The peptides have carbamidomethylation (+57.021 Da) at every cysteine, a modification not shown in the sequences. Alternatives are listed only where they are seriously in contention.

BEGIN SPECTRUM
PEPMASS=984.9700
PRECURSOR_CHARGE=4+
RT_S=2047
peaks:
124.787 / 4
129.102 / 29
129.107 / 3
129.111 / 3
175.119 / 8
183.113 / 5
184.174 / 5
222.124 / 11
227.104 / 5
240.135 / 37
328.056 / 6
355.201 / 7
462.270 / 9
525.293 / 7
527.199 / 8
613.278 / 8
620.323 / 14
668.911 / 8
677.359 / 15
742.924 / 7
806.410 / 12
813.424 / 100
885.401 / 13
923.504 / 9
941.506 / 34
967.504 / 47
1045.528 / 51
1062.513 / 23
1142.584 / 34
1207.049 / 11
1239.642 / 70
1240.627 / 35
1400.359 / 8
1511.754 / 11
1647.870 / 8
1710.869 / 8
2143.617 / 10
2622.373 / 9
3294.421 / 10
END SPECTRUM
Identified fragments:
175.12,y1 +R
462.27,y4 +SSL
677.36,y6 +SQ
806.41,y7 +E
1045.53,y10 +PAA
1142.58,y11 +P
1239.64,y12 +P
620.32,y12++
1511.75,y15 +GSQ
1062.51,y20++
1207.05,y23++ +SSD
355.20,b3 +EKP
240.14,b2-H2O
227.10,int. PE
Proposed sequence: EKPKEVAENQQNQSSDPEEEKGSQPPPAAESQSSLR isolated at M+1 (leaning, 75%)
Observed mass: 3935.851 Da (M+1 peak)

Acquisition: The biological material was derived from Homo sapiens. Digestion enzyme: trypsin. For these spectra the fragmentation method was HCD.